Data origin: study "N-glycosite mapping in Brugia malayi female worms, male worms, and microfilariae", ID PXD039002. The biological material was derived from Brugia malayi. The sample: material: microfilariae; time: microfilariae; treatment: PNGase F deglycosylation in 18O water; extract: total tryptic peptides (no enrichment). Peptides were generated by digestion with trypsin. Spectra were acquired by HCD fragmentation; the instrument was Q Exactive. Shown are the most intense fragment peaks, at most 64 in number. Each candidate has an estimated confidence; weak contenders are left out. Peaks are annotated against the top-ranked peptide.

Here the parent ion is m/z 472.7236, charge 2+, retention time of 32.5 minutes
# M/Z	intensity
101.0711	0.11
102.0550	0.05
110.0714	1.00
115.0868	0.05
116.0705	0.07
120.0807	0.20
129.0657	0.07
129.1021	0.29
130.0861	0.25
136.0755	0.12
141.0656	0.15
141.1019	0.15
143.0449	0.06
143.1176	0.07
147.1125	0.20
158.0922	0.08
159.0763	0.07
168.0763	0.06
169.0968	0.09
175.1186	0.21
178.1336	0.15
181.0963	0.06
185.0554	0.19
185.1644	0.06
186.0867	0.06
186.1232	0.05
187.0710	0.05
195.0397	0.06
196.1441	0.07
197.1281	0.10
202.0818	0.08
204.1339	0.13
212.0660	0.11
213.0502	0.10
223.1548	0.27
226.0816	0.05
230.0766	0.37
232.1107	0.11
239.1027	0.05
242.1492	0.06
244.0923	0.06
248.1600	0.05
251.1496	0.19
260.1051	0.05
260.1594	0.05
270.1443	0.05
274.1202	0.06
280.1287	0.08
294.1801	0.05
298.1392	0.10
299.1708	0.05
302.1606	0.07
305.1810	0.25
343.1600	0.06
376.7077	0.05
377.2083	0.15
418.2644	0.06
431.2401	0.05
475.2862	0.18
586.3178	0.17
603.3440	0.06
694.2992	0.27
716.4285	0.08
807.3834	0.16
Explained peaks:
175.1186 → y1 +R
694.2992 → y5
807.3834 → y6 +L
251.1496 → b2 +HL
158.0922 → y1-NH3
223.1548 → a2
102.0550 → immonium E
110.0714 → immonium H
Candidates:
* HLC[+57.0215]VMER, very likely, 85%
* something unlisted, long shot, 15%
Calculated monoisotopic mass: 943.4368 Da; Explained intensity: 28%; Bond coverage: 3 of 6; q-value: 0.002; Observed mass: 943.433 Da